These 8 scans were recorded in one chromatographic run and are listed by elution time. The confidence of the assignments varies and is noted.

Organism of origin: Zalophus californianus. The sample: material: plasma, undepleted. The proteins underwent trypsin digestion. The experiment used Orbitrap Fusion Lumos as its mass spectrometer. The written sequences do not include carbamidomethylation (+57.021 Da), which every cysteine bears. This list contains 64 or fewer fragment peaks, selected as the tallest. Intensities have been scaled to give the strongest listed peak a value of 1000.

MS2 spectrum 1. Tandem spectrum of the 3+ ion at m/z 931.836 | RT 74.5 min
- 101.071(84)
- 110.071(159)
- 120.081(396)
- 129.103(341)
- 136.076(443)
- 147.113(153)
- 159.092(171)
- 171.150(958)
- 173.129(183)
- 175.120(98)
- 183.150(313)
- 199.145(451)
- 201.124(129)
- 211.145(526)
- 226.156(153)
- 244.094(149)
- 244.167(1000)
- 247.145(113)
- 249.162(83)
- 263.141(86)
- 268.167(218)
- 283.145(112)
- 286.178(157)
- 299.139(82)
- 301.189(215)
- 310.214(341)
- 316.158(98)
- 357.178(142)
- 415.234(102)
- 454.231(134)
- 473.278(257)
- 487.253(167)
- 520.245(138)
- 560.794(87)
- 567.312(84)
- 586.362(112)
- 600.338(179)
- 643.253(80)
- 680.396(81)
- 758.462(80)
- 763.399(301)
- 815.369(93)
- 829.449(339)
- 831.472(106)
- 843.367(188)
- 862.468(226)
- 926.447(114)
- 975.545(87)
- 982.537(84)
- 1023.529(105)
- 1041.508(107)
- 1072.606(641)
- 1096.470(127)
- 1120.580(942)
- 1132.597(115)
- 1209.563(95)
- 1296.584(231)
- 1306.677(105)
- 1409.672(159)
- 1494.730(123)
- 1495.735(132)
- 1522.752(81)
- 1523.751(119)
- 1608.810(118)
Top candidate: VVSLDENFHPLNELIPLVYIQDPK at M+1
How sure: firm, 98%
Elemental formula: C130H202N30O38; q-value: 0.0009
Matched peaks:
- 101.071(84) [imm(Q)]
- 110.071(159) [imm(H)]
- 120.081(396) [imm(F)]
- 129.103(341) [y1-H2O]
- 136.076(443) [imm(Y)]
- 147.113(153) [y1]
- 159.092(171) [none]
- 171.150(958) [a2]
- 173.129(183) [SL-CO internal]
- 175.120(98) [none]
- 183.150(313) [PL-CO internal]
- 199.145(451) [b2]
- 201.124(129) [SL internal]
- 211.145(526) [PL internal]
- 226.156(153) [y2-H2O]
- 244.094(149) [EN internal]
- 244.167(1000) [y2]
- 247.145(113) [none]
- 249.162(83) [none]
- 263.141(86) [VY internal]
- 268.167(218) [b3-H2O]
- 283.145(112) [none]
- 286.178(157) [b3]
- 299.139(82) [none]
- 301.189(215) [none]
- 310.214(341) [PLV internal]
- 316.158(98) [none]
- 357.178(142) [LNE internal]
- 415.234(102) [none]
- 454.231(134) [PLNE internal]
- 473.278(257) [PLVY internal]
- 487.253(167) [y4]
- 520.245(138) [YIQD internal]
- 560.794(87) [none]
- 567.312(84) [PLNEL internal]
- 586.362(112) [PLVYI internal]
- 600.338(179) [y5]
- 643.253(80) [none]
- 680.396(81) [PLNELI internal]
- 758.462(80) [none]
- 763.399(301) [y6]
- 815.369(93) [none]
- 829.449(339) [none]
- 831.472(106) [none]
- 843.367(188) [none]
- 862.468(226) [y7]
- 926.447(114) [none]
- 975.545(87) [y8]
- 982.537(84) [none]
- 1023.529(105) [none]
- 1041.508(107) [b9]
- 1072.606(641) [y9]
- 1096.470(127) [none]
- 1120.580(942) [none]
- 1132.597(115) [none]
- 1209.563(95) [none]
- 1296.584(231) [none]
- 1306.677(105) [none]
- 1409.672(159) [none]
- 1494.730(123) [b13]
- 1495.735(132) [b13 M+1]
- 1522.752(81) [none]
- 1523.751(119) [none]
- 1608.810(118) [none]

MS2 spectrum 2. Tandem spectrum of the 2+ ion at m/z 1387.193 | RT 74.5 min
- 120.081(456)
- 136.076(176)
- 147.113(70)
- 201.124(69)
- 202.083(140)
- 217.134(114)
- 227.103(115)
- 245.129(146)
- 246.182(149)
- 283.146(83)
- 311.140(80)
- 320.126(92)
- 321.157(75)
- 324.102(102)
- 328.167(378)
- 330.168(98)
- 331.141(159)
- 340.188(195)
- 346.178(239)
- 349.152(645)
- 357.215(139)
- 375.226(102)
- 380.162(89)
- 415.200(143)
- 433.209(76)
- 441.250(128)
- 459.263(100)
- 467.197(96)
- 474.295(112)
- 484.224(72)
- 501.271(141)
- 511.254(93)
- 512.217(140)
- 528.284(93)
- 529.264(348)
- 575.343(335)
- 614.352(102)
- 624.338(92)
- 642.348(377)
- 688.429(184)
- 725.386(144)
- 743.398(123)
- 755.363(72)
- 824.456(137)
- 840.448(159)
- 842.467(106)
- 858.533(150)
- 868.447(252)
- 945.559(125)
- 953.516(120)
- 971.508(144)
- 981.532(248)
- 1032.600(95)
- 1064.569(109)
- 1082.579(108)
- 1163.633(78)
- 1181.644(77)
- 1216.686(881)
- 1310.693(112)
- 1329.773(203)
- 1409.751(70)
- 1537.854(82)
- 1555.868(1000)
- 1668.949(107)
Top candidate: NSFYCSPFTLPELPSSSGLITVEVK at M+1
How sure: firm, 99%
Elemental formula: C126H194N28O40S; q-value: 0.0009
Matched peaks:
- 120.081(456) [imm(F)]
- 136.076(176) [imm(Y)]
- 147.113(70) [y1]
- 201.124(69) [TV internal]
- 202.083(140) [b2]
- 217.134(114) [PF-CO internal]
- 227.103(115) [PE internal]
- 245.129(146) [PF internal]
- 246.182(149) [y2]
- 283.146(83) [FY-CO internal]
- 311.140(80) [FY internal]
- 320.126(92) [none]
- 321.157(75) [a3]
- 324.102(102) [YC internal]
- 328.167(378) [PFT-H2O internal]
- 330.168(98) [TVE internal]
- 331.141(159) [b3-H2O]
- 340.188(195) [LPE internal]
- 346.178(239) [PFT internal]
- 349.152(645) [b3]
- 357.215(139) [y3-H2O]
- 375.226(102) [y3]
- 380.162(89) [none]
- 415.200(143) [none]
- 433.209(76) [SPFT internal]
- 441.250(128) [none]
- 459.263(100) [PFTL internal]
- 467.197(96) [none]
- 474.295(112) [y4]
- 484.224(72) [a4]
- 501.271(141) [none]
- 511.254(93) [none]
- 512.217(140) [b4]
- 528.284(93) [none]
- 529.264(348) [PSSSGL internal]
- 575.343(335) [y5]
- 614.352(102) [none]
- 624.338(92) [none]
- 642.348(377) [none]
- 688.429(184) [y6]
- 725.386(144) [none]
- 743.398(123) [none]
- 755.363(72) [none]
- 824.456(137) [none]
- 840.448(159) [none]
- 842.467(106) [none]
- 858.533(150) [y8]
- 868.447(252) [none]
- 945.559(125) [y9]
- 953.516(120) [none]
- 971.508(144) [none]
- 981.532(248) [none]
- 1032.600(95) [y10]
- 1064.569(109) [none]
- 1082.579(108) [none]
- 1163.633(78) [none]
- 1181.644(77) [none]
- 1216.686(881) [y12]
- 1310.693(112) [none]
- 1329.773(203) [y13]
- 1409.751(70) [none]
- 1537.854(82) [y15-H2O]
- 1555.868(1000) [y15]
- 1668.949(107) [y16]

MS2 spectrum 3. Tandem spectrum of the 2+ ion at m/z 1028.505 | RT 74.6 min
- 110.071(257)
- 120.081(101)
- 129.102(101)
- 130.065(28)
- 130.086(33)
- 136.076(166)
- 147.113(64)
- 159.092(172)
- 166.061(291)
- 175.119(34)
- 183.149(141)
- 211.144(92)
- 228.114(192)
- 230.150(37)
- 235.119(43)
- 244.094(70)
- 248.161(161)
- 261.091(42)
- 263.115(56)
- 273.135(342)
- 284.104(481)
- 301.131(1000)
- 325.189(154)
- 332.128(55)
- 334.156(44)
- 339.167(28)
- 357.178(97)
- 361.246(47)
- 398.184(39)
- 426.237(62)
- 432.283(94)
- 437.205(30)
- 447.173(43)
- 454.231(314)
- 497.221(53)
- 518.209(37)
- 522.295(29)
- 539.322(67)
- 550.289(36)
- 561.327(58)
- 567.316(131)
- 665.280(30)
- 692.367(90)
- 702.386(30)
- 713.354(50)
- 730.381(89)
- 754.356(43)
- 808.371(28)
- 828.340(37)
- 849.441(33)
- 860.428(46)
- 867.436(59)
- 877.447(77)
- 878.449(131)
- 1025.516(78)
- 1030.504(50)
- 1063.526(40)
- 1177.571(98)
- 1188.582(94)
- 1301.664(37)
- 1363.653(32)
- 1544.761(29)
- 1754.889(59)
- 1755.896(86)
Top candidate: YHPLNEIYFWMEAITK at M+1
How sure: firm, 99%
Elemental formula: C99H139N21O25S; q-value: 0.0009
Matched peaks:
- 110.071(257) [imm(H)]
- 120.081(101) [imm(F)]
- 129.102(101) [y1-H2O]
- 130.065(28) [none]
- 130.086(33) [y1-NH3]
- 136.076(166) [imm(Y)]
- 147.113(64) [y1]
- 159.092(172) [imm(W)]
- 166.061(291) [none]
- 175.119(34) [none]
- 183.149(141) [PL-CO internal]
- 211.144(92) [PL internal]
- 228.114(192) [none]
- 230.150(37) [y2-H2O]
- 235.119(43) [HP internal]
- 244.094(70) [NE internal]
- 248.161(161) [y2]
- 261.091(42) [ME internal]
- 263.115(56) [none]
- 273.135(342) [a2]
- 284.104(481) [none]
- 301.131(1000) [b2]
- 325.189(154) [PLN internal]
- 332.128(55) [MEA internal]
- 334.156(44) [FW internal]
- 339.167(28) [LNE-H2O internal]
- 357.178(97) [LNE internal]
- 361.246(47) [y3]
- 398.184(39) [b3]
- 426.237(62) [none]
- 432.283(94) [y4]
- 437.205(30) [none]
- 447.173(43) [WME internal]
- 454.231(314) [PLNE internal]
- 497.221(53) [YFW internal]
- 518.209(37) [WMEA internal]
- 522.295(29) [none]
- 539.322(67) [none]
- 550.289(36) [none]
- 561.327(58) [y5]
- 567.316(131) [PLNEI internal]
- 665.280(30) [none]
- 692.367(90) [y6]
- 702.386(30) [none]
- 713.354(50) [none]
- 730.381(89) [PLNEIY internal]
- 754.356(43) [b6]
- 808.371(28) [none]
- 828.340(37) [none]
- 849.441(33) [none]
- 860.428(46) [none]
- 867.436(59) [b7]
- 877.447(77) [none]
- 878.449(131) [y7]
- 1025.516(78) [y8]
- 1030.504(50) [b8]
- 1063.526(40) [none]
- 1177.571(98) [b9]
- 1188.582(94) [y9]
- 1301.664(37) [y10]
- 1363.653(32) [b10]
- 1544.761(29) [y12]
- 1754.889(59) [y14]
- 1755.896(86) [y14 M+1]

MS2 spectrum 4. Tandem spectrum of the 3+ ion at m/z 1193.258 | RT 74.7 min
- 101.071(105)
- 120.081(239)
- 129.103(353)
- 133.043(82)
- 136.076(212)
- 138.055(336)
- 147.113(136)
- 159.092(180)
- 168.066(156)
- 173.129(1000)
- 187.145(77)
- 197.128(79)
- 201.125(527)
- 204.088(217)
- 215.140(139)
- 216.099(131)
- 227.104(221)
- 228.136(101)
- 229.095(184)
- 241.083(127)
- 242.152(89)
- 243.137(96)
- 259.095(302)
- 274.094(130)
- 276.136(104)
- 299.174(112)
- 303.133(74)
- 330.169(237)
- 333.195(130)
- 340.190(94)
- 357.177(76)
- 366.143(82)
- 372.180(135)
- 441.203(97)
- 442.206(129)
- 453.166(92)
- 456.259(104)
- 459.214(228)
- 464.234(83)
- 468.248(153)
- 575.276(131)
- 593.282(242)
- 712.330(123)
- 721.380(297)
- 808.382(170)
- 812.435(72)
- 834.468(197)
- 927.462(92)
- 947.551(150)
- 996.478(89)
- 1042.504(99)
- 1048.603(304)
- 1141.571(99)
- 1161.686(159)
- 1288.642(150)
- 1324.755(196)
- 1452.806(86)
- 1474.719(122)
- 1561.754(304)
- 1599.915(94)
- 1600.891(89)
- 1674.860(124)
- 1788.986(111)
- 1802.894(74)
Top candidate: SIEELNNNVESVSQSSASTFQYITLLKEMWK at M+2
How sure: fair, 70%
Could also be: SIEELNNN(+0.98)VESVSQSSASTFQYITLLKEMWK at M+1 - speculative, 5%; SIEELN(+0.98)NNVESVSQSSASTFQYITLLKEMWK at M+1 - speculative, 5%; SIEELNN(+0.98)NVESVSQSSASTFQYITLLKEMWK at M+1 - speculative, 5%
Matched peaks for the first candidate:
- 101.071(105) [imm(Q)]
- 120.081(239) [imm(F)]
- 129.103(353) [y1-H2O]
- 133.043(82) [none]
- 136.076(212) [imm(Y)]
- 138.055(336) [none]
- 147.113(136) [y1]
- 159.092(180) [imm(W)]
- 168.066(156) [none]
- 173.129(1000) [a2]
- 187.145(77) [IT-CO internal]
- 197.128(79) [none]
- 201.125(527) [b2]
- 204.088(217) [none]
- 215.140(139) [IT internal]
- 216.099(131) [SQ internal]
- 227.104(221) [none]
- 228.136(101) [LN internal]
- 229.095(184) [NN internal]
- 241.083(127) [EE-H2O internal]
- 242.152(89) [none]
- 243.137(96) [IE internal]
- 259.095(302) [EE internal]
- 274.094(130) [none]
- 276.136(104) [FQ internal]
- 299.174(112) [none]
- 303.133(74) [SQS internal]
- 330.169(237) [b3]
- 333.195(130) [y2]
- 340.190(94) [none]
- 357.177(76) [none]
- 366.143(82) [none]
- 372.180(135) [IEE internal]
- 441.203(97) [b4-H2O]
- 442.206(129) [NNNV internal]
- 453.166(92) [none]
- 456.259(104) [none]
- 459.214(228) [b4]
- 464.234(83) [y3]
- 468.248(153) [none]
- 575.276(131) [y4-H2O]
- 593.282(242) [y4]
- 712.330(123) [none]
- 721.380(297) [y5]
- 808.382(170) [none]
- 812.435(72) [none]
- 834.468(197) [y6]
- 927.462(92) [none]
- 947.551(150) [y7]
- 996.478(89) [b9-NH3]
- 1042.504(99) [none]
- 1048.603(304) [y8]
- 1141.571(99) [none]
- 1161.686(159) [y9]
- 1288.642(150) [none]
- 1324.755(196) [y10]
- 1452.806(86) [y11]
- 1474.719(122) [none]
- 1561.754(304) [none]
- 1599.915(94) [none]
- 1600.891(89) [none]
- 1674.860(124) [none]
- 1788.986(111) [none]
- 1802.894(74) [none]

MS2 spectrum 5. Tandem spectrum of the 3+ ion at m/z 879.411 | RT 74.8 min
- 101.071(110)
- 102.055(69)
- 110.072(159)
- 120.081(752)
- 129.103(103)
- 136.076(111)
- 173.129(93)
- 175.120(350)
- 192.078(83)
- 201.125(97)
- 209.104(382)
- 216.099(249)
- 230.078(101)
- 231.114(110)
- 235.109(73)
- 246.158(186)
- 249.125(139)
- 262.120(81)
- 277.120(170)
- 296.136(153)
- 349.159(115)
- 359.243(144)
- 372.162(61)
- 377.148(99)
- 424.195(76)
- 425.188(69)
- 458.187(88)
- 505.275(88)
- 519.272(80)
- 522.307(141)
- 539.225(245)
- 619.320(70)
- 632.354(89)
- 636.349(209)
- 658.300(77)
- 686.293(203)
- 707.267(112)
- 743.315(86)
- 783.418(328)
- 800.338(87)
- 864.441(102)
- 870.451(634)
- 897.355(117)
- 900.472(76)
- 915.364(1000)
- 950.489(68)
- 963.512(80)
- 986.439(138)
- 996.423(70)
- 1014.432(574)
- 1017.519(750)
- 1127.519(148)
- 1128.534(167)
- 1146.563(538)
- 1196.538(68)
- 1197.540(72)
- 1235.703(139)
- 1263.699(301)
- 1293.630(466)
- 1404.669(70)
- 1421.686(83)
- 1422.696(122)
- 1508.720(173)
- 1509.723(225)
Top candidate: AHSAGDFGGDVLSQFEFSFNYLAR at M+1
How sure: firm, 99%
Elemental formula: C120H167N31O37; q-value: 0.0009
Matched peaks:
- 101.071(110) [imm(Q)]
- 102.055(69) [imm(E)]
- 110.072(159) [imm(H)]
- 120.081(752) [imm(F)]
- 129.103(103) [none]
- 136.076(111) [imm(Y)]
- 173.129(93) [LS-CO internal]
- 175.120(350) [y1]
- 192.078(83) [none]
- 201.125(97) [LS internal]
- 209.104(382) [b2]
- 216.099(249) [SQ internal]
- 230.078(101) [GGD internal]
- 231.114(110) [none]
- 235.109(73) [FS internal]
- 246.158(186) [y2]
- 249.125(139) [FE-CO internal]
- 262.120(81) [FN internal]
- 277.120(170) [FE internal]
- 296.136(153) [b3]
- 349.159(115) [none]
- 359.243(144) [y3]
- 372.162(61) [b8 2+]
- 377.148(99) [GDFG internal]
- 424.195(76) [b5]
- 425.188(69) [none]
- 458.187(88) [b10 2+]
- 505.275(88) [y4-NH3]
- 519.272(80) [none]
- 522.307(141) [y4]
- 539.225(245) [b6]
- 619.320(70) [y5-NH3]
- 632.354(89) [none]
- 636.349(209) [y5]
- 658.300(77) [a7]
- 686.293(203) [b7]
- 707.267(112) [none]
- 743.315(86) [b8]
- 783.418(328) [y6]
- 800.338(87) [b9]
- 864.441(102) [none]
- 870.451(634) [y7]
- 897.355(117) [b10-H2O]
- 900.472(76) [none]
- 915.364(1000) [b10]
- 950.489(68) [none]
- 963.512(80) [none]
- 986.439(138) [a11]
- 996.423(70) [b11-H2O]
- 1014.432(574) [b11]
- 1017.519(750) [y8]
- 1127.519(148) [b12]
- 1128.534(167) [none]
- 1146.563(538) [y9]
- 1196.538(68) [b13-H2O]
- 1197.540(72) [b13-H2O M+1]
- 1235.703(139) [none]
- 1263.699(301) [none]
- 1293.630(466) [y10]
- 1404.669(70) [y11-NH3]
- 1421.686(83) [y11]
- 1422.696(122) [y11 M+1]
- 1508.720(173) [y12]
- 1509.723(225) [y12 M+1]

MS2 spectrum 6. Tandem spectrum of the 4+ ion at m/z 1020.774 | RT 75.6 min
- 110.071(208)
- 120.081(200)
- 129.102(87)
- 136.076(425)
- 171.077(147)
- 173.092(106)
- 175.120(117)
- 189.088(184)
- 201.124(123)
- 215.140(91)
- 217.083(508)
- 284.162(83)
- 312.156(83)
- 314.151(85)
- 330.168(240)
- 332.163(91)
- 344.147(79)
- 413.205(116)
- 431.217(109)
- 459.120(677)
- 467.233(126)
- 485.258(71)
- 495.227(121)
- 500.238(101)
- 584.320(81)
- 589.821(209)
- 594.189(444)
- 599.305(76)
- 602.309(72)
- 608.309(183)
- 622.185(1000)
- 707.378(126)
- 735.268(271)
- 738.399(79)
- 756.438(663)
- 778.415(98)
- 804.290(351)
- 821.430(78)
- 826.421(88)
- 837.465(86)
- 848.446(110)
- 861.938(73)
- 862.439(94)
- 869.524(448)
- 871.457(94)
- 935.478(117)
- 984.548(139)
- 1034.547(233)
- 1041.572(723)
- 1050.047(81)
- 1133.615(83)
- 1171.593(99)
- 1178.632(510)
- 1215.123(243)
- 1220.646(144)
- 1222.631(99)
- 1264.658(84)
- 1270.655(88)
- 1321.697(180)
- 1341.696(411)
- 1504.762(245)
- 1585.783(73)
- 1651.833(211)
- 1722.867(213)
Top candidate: TDLTSVSVFVDHHLVPSFYLVAFYYHGDIPVANSLR at M+1
How sure: good, 90%
Elemental formula: C192H280N46O53; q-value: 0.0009
Matched peaks:
- 110.071(208) [imm(H)]
- 120.081(200) [imm(F)]
- 129.102(87) [none]
- 136.076(425) [imm(Y)]
- 171.077(147) [none]
- 173.092(106) [none]
- 175.120(117) [y1]
- 189.088(184) [a2]
- 201.124(123) [SL internal]
- 215.140(91) [LT internal]
- 217.083(508) [b2]
- 284.162(83) [VPS internal]
- 312.156(83) [b3-H2O]
- 314.151(85) [PSF-H2O internal]
- 330.168(240) [b3]
- 332.163(91) [PSF internal]
- 344.147(79) [none]
- 413.205(116) [b4-H2O]
- 431.217(109) [b4]
- 459.120(677) [none]
- 467.233(126) [none]
- 485.258(71) [none]
- 495.227(121) [PSFY internal]
- 500.238(101) [b5-H2O]
- 584.320(81) [none]
- 589.821(209) [y11 2+]
- 594.189(444) [none]
- 599.305(76) [b6-H2O]
- 602.309(72) [none]
- 608.309(183) [PSFYL internal]
- 622.185(1000) [none]
- 707.378(126) [PSFYLV internal]
- 735.268(271) [none]
- 738.399(79) [none]
- 756.438(663) [y7]
- 778.415(98) [none]
- 804.290(351) [none]
- 821.430(78) [none]
- 826.421(88) [y14 2+]
- 837.465(86) [none]
- 848.446(110) [none]
- 861.938(73) [y15 2+]
- 862.439(94) [y15 2+ M+1]
- 869.524(448) [y8]
- 871.457(94) [none]
- 935.478(117) [none]
- 984.548(139) [y9]
- 1034.547(233) [none]
- 1041.572(723) [y10]
- 1050.047(81) [none]
- 1133.615(83) [none]
- 1171.593(99) [none]
- 1178.632(510) [y11]
- 1215.123(243) [y21 2+]
- 1220.646(144) [none]
- 1222.631(99) [none]
- 1264.658(84) [y22 2+]
- 1270.655(88) [none]
- 1321.697(180) [none]
- 1341.696(411) [y12]
- 1504.762(245) [y13]
- 1585.783(73) [none]
- 1651.833(211) [y14]
- 1722.867(213) [y15]

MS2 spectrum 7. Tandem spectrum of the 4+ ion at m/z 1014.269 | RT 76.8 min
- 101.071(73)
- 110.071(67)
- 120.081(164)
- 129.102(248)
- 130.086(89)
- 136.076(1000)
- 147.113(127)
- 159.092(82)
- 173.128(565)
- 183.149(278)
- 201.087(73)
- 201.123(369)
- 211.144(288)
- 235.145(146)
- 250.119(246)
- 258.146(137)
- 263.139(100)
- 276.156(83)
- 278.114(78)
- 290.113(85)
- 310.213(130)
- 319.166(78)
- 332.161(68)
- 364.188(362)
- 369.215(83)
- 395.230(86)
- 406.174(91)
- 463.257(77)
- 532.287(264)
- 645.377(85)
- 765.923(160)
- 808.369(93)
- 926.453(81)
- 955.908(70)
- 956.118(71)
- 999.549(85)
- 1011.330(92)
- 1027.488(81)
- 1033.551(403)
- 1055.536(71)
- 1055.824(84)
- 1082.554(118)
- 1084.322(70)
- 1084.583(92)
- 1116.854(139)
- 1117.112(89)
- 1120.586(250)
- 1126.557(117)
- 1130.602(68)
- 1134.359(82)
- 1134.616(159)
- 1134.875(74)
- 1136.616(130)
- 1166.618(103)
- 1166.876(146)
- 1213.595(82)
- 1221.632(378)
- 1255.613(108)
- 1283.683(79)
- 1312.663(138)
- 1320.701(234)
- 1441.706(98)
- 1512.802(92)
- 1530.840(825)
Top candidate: SLYVSVTVVLHSGSDMVEAEYSGIPIVTSPYQIHFTK
How sure: good, 85%
Could also be: SIYVSATVILQSGSDM(+15.99)VEAERTGIPIVTSPYQIHFTK - speculative, 5%
Elemental formula: C185H285N43O57S; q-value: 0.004
Matched peaks for the first candidate:
- 101.071(73) [imm(Q)]
- 110.071(67) [imm(H)]
- 120.081(164) [imm(F)]
- 129.102(248) [y1-H2O]
- 130.086(89) [y1-NH3]
- 136.076(1000) [imm(Y)]
- 147.113(127) [y1]
- 159.092(82) [none]
- 173.128(565) [a2]
- 183.149(278) [IP-CO internal]
- 201.087(73) [EA internal]
- 201.123(369) [b2]
- 211.144(288) [IP internal]
- 235.145(146) [YV-CO internal]
- 250.119(246) [none]
- 258.146(137) [SGI internal]
- 263.139(100) [YV internal]
- 276.156(83) [none]
- 278.114(78) [none]
- 290.113(85) [none]
- 310.213(130) [PIV internal]
- 319.166(78) [none]
- 332.161(68) [none]
- 364.188(362) [b3]
- 369.215(83) [none]
- 395.230(86) [y3]
- 406.174(91) [none]
- 463.257(77) [b4]
- 532.287(264) [y4]
- 645.377(85) [y5]
- 765.923(160) [y13 2+]
- 808.369(93) [none]
- 926.453(81) [none]
- 955.908(70) [none]
- 956.118(71) [none]
- 999.549(85) [none]
- 1011.330(92) [none]
- 1027.488(81) [none]
- 1033.551(403) [y8]
- 1055.536(71) [none]
- 1055.824(84) [none]
- 1082.554(118) [none]
- 1084.322(70) [none]
- 1084.583(92) [none]
- 1116.854(139) [none]
- 1117.112(89) [none]
- 1120.586(250) [y9]
- 1126.557(117) [none]
- 1130.602(68) [none]
- 1134.359(82) [none]
- 1134.616(159) [none]
- 1134.875(74) [none]
- 1136.616(130) [none]
- 1166.618(103) [none]
- 1166.876(146) [none]
- 1213.595(82) [none]
- 1221.632(378) [y10]
- 1255.613(108) [none]
- 1283.683(79) [none]
- 1312.663(138) [none]
- 1320.701(234) [y11]
- 1441.706(98) [none]
- 1512.802(92) [none]
- 1530.840(825) [y13]

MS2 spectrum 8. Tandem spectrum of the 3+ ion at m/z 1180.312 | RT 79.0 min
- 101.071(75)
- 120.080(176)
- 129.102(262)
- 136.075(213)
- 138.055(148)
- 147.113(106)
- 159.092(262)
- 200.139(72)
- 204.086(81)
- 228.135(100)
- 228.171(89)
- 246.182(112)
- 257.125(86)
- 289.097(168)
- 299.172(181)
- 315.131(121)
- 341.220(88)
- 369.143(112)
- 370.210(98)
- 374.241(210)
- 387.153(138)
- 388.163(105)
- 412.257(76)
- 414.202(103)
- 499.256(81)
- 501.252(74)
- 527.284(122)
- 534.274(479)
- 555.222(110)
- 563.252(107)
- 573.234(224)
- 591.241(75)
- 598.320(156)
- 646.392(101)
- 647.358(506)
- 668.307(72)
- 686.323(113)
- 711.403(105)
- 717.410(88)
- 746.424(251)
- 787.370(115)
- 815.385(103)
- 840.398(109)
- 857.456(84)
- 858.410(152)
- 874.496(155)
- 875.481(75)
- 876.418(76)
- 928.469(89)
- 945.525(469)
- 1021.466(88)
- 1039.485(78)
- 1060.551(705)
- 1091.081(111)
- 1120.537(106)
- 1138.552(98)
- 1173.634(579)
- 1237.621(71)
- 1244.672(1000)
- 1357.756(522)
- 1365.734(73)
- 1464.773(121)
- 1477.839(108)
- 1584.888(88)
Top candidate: ESSTWLTAYVVKVFSLAANLIAIDAQVLCGAVK at M+1
How sure: firm, 99%
Elemental formula: C162H261N39O47S; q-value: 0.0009
Matched peaks:
- 101.071(75) [imm(Q)]
- 120.080(176) [imm(F)]
- 129.102(262) [y1-H2O]
- 136.075(213) [imm(Y)]
- 138.055(148) [none]
- 147.113(106) [y1]
- 159.092(262) [imm(W)]
- 200.139(72) [NL-CO internal]
- 204.086(81) [none]
- 228.135(100) [NL internal]
- 228.171(89) [y2-H2O]
- 246.182(112) [y2]
- 257.125(86) [AAN internal]
- 289.097(168) [CGA internal]
- 299.172(181) [ANL internal]
- 315.131(121) [DAQ internal]
- 341.220(88) [NLI internal]
- 369.143(112) [none]
- 370.210(98) [LAAN internal]
- 374.241(210) [y4]
- 387.153(138) [b4-H2O]
- 388.163(105) [none]
- 412.257(76) [ANLI internal]
- 414.202(103) [DAQV internal]
- 499.256(81) [none]
- 501.252(74) [QVLC internal]
- 527.284(122) [none]
- 534.274(479) [y5]
- 555.222(110) [none]
- 563.252(107) [a5]
- 573.234(224) [b5-H2O]
- 591.241(75) [b5]
- 598.320(156) [none]
- 646.392(101) [none]
- 647.358(506) [y6]
- 668.307(72) [none]
- 686.323(113) [b6-H2O]
- 711.403(105) [none]
- 717.410(88) [none]
- 746.424(251) [y7]
- 787.370(115) [b7-H2O]
- 815.385(103) [none]
- 840.398(109) [none]
- 857.456(84) [y8-NH3]
- 858.410(152) [b8-H2O]
- 874.496(155) [y8]
- 875.481(75) [none]
- 876.418(76) [b8]
- 928.469(89) [none]
- 945.525(469) [y9]
- 1021.466(88) [b9-H2O]
- 1039.485(78) [b9]
- 1060.551(705) [y10]
- 1091.081(111) [b20 2+]
- 1120.537(106) [b10-H2O]
- 1138.552(98) [b10]
- 1173.634(579) [y11]
- 1237.621(71) [b11]
- 1244.672(1000) [y12]
- 1357.756(522) [y13]
- 1365.734(73) [none]
- 1464.773(121) [b13]
- 1477.839(108) [none]
- 1584.888(88) [y15]